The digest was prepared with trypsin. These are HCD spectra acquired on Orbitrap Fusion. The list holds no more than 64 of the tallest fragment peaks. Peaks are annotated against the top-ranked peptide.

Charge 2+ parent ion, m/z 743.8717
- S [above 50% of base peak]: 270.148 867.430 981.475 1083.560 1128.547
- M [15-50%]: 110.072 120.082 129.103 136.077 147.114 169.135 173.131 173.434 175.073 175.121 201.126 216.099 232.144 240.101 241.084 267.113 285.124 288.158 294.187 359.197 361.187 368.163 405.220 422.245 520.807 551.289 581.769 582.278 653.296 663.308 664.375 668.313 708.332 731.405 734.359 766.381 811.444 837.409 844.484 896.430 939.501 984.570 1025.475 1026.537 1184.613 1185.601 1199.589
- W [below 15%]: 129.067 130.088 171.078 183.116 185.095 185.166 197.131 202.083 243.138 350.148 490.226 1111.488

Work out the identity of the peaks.
120.082 [imm. F], 136.077 [imm. Y], 175.073 [b2], 175.121 [y1], 232.144 [y2], 270.148 [b3-H2O], 288.158 [b3], 359.197 [b4], 361.187 [y3], 490.226 [y4], 653.296 [y5], 766.381 [y6], 867.430 [y7], 981.475 [y8], 1128.547 [y9], 1199.589 [y10]

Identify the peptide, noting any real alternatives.
SSLAFNTIYEEGR (0.99)

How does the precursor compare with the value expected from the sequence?
The deviation from the calculated m/z of 743.8623 is +12.7 ppm.

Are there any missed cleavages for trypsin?
The peptide contains none.